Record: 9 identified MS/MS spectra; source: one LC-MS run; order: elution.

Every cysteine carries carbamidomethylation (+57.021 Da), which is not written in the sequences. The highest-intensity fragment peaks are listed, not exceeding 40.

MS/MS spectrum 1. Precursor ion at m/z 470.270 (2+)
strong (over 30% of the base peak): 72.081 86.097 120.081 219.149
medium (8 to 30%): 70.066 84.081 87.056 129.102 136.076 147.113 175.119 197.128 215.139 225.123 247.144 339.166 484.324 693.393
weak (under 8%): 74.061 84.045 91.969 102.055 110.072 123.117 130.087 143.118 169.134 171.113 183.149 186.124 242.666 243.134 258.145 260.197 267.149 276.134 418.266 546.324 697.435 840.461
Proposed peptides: {"VFFQGTLK": "99%"}
Chemical formula: C46H70N10O11
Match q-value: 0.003
Fragment matches: [(147.113, "y1"), (260.197, "y2"), (418.266, "y4"), (546.324, "y5"), (693.393, "y6"), (840.461, "y7"), (247.144, "b2"), (129.102, "y1-H2O"), (130.087, "y1-NH3"), (219.149, "a2"), (197.128, "int. TL-H2O"), (215.139, "int. TL"), (276.134, "int. FQ"), (72.081, "imm(V)"), (74.061, "imm(T)"), (84.045, "imm(Q-NH3)"), (84.081, "imm(K-NH3)"), (86.097, "imm(L/I)"), (120.081, "imm(F)")]

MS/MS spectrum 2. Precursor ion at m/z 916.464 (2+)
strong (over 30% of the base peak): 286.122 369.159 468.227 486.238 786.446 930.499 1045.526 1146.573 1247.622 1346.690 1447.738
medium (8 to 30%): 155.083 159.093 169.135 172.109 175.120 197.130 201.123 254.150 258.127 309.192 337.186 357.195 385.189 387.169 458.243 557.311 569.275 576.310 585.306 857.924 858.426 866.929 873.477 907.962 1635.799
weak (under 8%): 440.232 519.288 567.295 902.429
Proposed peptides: {"VPGMTVTTDGSPIGSGTVR": "99%"}
Chemical formula: C76H130N22O28S
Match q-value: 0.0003
Fragment matches: [(175.120, "y1"), (519.288, "y5"), (576.310, "y6"), (786.446, "y8"), (873.477, "y9"), (930.499, "y10"), (1045.526, "y11"), (1146.573, "y12"), (1247.622, "y13"), (1346.690, "y14"), (1447.738, "y15"), (1635.799, "y17"), (866.929, "y18(2+)"), (197.130, "b2"), (254.150, "b3"), (385.189, "b4"), (486.238, "b5"), (585.306, "b6"), (902.429, "b9"), (857.924, "y18-H2O(2+)"), (468.227, "b5-H2O"), (567.295, "b6-H2O"), (169.135, "a2"), (357.195, "a4"), (458.243, "a5"), (557.311, "a6"), (155.083, "int. PG"), (201.123, "int. TV"), (286.122, "int. PGM"), (387.169, "int. PGMT"), (858.426, "y18-H2O(2+)+i")]

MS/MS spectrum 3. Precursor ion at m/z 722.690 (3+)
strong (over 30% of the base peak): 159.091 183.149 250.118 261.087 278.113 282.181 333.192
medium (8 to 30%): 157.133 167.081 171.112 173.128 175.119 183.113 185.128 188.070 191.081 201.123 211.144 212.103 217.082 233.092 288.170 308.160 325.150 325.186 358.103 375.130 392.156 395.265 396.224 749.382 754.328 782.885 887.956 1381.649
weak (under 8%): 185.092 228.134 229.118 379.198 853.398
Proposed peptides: {"NYNPLALMEENKSETVWK": "90%"}
Chemical formula: C96H148N24O31S
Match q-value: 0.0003
Fragment matches: [(333.192, "y2"), (749.382, "y6"), (782.885, "y13(2+)"), (887.956, "y15(2+)"), (278.113, "b2"), (392.156, "b3"), (261.087, "b2-NH3"), (375.130, "b3-NH3"), (250.118, "a2"), (157.133, "int. LA-CO"), (173.128, "int. TV-CO"), (183.113, "int. TV-H2O"), (183.149, "int. PL-CO"), (185.128, "int. LA"), (201.123, "int. TV"), (211.144, "int. PL"), (212.103, "int. NP"), (217.082, "int. SE"), (282.181, "int. PLA"), (325.186, "int. NPL"), (395.265, "int. PLAL"), (396.224, "int. NPLA"), (159.091, "imm(W)")]

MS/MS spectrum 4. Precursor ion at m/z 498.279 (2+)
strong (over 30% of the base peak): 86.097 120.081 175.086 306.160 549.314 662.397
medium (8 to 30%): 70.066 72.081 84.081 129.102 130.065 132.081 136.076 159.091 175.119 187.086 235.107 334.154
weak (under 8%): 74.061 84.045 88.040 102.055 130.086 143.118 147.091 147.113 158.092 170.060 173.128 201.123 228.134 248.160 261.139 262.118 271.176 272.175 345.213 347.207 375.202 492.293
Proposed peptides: {"FWIGGFIR": "98%"}
Chemical formula: C51H70N12O9
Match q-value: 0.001
Fragment matches: [(175.119, "y1"), (492.293, "y4"), (549.314, "y5"), (662.397, "y6"), (334.154, "b2"), (158.092, "y1-NH3"), (271.176, "y2-NH3"), (306.160, "a2"), (228.134, "int. IGG"), (262.118, "int. GGF"), (375.202, "int. IGGF"), (86.097, "imm(L/I)"), (120.081, "imm(F)"), (159.091, "imm(W)")]

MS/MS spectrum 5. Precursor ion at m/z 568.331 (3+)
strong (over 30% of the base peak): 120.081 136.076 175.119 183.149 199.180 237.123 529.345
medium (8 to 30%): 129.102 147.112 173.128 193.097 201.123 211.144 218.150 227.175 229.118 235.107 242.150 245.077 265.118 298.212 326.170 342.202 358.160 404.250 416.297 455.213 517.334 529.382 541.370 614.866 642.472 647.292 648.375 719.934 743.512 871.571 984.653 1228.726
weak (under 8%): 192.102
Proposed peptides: {"TYPLDEIQTLILKR": "99%"}
Chemical formula: C78H131N19O23
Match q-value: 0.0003
Fragment matches: [(175.119, "y1"), (416.297, "y3"), (529.382, "y4"), (743.512, "y6"), (871.571, "y7"), (984.653, "y8"), (1228.726, "y10"), (614.866, "y10(2+)"), (719.934, "y12(2+)"), (265.118, "b2"), (237.123, "a2"), (183.149, "int. PL-CO"), (199.180, "int. LI-CO"), (201.123, "int. LD-CO"), (211.144, "int. PL"), (227.175, "int. LI"), (229.118, "int. LD"), (242.150, "int. IQ"), (245.077, "int. DE"), (326.170, "int. PLD"), (358.160, "int. LDE"), (455.213, "int. PLDE"), (136.076, "imm(Y)")]

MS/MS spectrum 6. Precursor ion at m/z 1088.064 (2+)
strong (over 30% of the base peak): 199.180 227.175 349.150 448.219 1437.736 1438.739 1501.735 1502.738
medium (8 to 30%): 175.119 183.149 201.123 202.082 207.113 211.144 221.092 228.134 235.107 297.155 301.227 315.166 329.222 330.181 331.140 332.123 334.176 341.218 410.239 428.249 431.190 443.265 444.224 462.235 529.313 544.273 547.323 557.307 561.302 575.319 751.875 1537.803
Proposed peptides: {"IINSFVPLSEM(+15.99)FGYATTLR": "90%"}
Chemical formula: C100H155N23O29S
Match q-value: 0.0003
Fragment matches: [(175.119, "y1"), (1501.735, "y13"), (227.175, "b2"), (341.218, "b3"), (428.249, "b4"), (575.319, "b5"), (1437.736, "y13-CH4SO"), (410.239, "b4-H2O"), (557.307, "b5-H2O"), (199.180, "a2"), (547.323, "a5"), (297.155, "int. INS-H2O"), (315.166, "int. INS"), (331.140, "int. NSF-H2O"), (334.176, "int. SFV"), (349.150, "int. NSF"), (448.219, "int. NSFV"), (462.235, "int. INSF"), (1438.739, "y13-CH4SO+i"), (1502.738, "y13+i")]

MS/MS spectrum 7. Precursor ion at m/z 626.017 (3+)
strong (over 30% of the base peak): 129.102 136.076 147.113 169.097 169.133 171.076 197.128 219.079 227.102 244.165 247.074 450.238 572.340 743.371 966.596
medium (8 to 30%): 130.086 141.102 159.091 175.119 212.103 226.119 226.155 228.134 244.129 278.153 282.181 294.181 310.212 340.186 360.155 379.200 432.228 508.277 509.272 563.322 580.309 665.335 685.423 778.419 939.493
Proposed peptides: {"DMVGPAPELPALLGTAVPK": "90%"}
Chemical formula: C85H142N20O25S
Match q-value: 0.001
Fragment matches: [(147.113, "y1"), (244.165, "y2"), (572.340, "y6"), (685.423, "y7"), (966.596, "y10"), (247.074, "b2"), (129.102, "y1-H2O"), (130.086, "y1-NH3"), (226.155, "y2-H2O"), (219.079, "a2"), (226.119, "int. GPA"), (282.181, "int. LPA"), (340.186, "int. PEL"), (508.277, "int. PAPEL")]

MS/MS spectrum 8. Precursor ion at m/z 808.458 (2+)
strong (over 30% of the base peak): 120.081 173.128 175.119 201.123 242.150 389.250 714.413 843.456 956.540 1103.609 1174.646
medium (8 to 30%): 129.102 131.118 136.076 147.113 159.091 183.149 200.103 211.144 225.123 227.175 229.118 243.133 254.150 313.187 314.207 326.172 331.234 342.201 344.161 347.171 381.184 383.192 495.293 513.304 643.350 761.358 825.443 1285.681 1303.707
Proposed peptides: {"SLLQAFLEPLDTLR": "99%"}
Chemical formula: C74H122N18O22
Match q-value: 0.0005
Fragment matches: [(175.119, "y1"), (389.250, "y3"), (714.413, "y6"), (843.456, "y7"), (956.540, "y8"), (1103.609, "y9"), (1174.646, "y10"), (201.123, "b2"), (314.207, "b3"), (513.304, "b5"), (825.443, "y7-H2O"), (1285.681, "y11-NH3"), (495.293, "b5-H2O"), (643.350, "b6-NH3"), (173.128, "a2"), (183.149, "int. PL-CO"), (200.103, "int. QA"), (211.144, "int. PL"), (225.123, "int. LE-H2O"), (227.175, "int. LL"), (229.118, "int. LD"), (242.150, "int. LQ"), (243.133, "int. LE"), (313.187, "int. LQA"), (326.172, "int. PLD"), (347.171, "int. QAF"), (120.081, "imm(F)")]

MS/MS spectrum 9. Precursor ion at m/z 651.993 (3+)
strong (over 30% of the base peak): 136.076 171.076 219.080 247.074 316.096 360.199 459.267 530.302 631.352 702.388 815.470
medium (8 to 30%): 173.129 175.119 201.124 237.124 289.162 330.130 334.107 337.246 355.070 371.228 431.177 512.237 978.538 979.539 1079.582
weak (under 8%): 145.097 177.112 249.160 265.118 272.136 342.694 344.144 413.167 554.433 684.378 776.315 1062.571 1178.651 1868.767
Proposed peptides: {"DMSLDDVVTYIATAVANR": "99%"}
Chemical formula: C83H136N22O30S
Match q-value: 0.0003
Fragment matches: [(175.119, "y1"), (289.162, "y2"), (360.199, "y3"), (459.267, "y4"), (530.302, "y5"), (631.352, "y6"), (702.388, "y7"), (815.470, "y8"), (978.538, "y9"), (1079.582, "y10"), (1178.651, "y11"), (247.074, "b2"), (334.107, "b3"), (776.315, "b7"), (272.136, "y2-NH3"), (684.378, "y7-H2O"), (342.694, "y7-H2O(2+)"), (316.096, "b3-H2O"), (219.080, "a2"), (173.129, "int. SL-CO"), (201.124, "int. SL"), (237.124, "int. TY-CO"), (265.118, "int. TY"), (330.130, "int. DDV"), (344.144, "int. LDD"), (431.177, "int. SLDD"), (136.076, "imm(Y)"), (979.539, "y9+i")]

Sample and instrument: The enzyme used for digestion was trypsin. Recorded with HCD fragmentation (instrument: Q Exactive).